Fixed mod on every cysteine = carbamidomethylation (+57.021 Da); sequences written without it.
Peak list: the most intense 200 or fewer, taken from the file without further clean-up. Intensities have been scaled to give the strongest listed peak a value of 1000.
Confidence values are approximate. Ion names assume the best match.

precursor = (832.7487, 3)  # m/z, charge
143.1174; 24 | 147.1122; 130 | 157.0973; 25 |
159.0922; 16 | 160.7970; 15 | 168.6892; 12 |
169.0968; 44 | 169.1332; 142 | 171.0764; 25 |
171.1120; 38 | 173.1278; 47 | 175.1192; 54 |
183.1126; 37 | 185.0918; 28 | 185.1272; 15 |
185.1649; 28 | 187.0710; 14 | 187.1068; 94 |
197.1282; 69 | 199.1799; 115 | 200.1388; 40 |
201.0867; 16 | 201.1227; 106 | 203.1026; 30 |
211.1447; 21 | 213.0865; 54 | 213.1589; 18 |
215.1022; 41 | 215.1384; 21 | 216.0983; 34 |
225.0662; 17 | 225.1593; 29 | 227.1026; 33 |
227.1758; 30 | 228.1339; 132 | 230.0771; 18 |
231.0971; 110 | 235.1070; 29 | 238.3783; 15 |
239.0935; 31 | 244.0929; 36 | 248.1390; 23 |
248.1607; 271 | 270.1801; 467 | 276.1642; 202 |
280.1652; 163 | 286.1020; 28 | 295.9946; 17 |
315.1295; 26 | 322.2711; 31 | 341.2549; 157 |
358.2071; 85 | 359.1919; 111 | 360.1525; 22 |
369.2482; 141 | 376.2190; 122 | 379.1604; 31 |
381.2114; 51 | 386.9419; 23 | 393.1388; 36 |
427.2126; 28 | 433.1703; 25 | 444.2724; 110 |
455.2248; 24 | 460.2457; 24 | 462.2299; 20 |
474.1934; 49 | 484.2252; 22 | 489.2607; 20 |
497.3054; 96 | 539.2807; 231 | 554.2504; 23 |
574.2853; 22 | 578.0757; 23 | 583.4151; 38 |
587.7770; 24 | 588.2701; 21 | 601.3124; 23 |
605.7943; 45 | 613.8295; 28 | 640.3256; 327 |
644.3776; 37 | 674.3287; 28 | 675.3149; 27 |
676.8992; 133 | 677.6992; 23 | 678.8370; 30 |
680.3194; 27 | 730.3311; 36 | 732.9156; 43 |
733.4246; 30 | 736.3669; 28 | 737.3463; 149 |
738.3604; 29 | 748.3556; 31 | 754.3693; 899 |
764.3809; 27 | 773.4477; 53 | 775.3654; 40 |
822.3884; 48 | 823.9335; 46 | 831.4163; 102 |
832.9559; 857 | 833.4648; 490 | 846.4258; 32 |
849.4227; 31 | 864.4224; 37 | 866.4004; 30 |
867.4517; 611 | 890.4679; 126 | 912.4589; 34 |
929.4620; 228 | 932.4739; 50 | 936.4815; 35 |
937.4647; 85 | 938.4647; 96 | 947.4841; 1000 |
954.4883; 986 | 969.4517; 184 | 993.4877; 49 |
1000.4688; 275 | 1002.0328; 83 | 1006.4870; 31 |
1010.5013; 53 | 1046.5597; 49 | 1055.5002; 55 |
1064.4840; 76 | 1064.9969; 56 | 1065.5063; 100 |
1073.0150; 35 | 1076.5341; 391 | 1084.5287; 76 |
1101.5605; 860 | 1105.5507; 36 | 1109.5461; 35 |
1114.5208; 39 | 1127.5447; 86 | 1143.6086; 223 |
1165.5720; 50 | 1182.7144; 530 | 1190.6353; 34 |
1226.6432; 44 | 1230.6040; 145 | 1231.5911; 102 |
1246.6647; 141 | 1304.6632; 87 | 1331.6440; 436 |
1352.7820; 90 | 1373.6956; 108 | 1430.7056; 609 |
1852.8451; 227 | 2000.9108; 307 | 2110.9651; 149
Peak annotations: no assignments
First choice: none found
Observed mass: 2495.224 Da

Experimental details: The sample derives from Homo sapiens. Recorded for this sample: material: kidney glomeruli (laser-microdissected, FFPE biopsy); clinical group: membranous nephropathy. The proteins were cleaved with trypsin. Spectrometer: Q Exactive.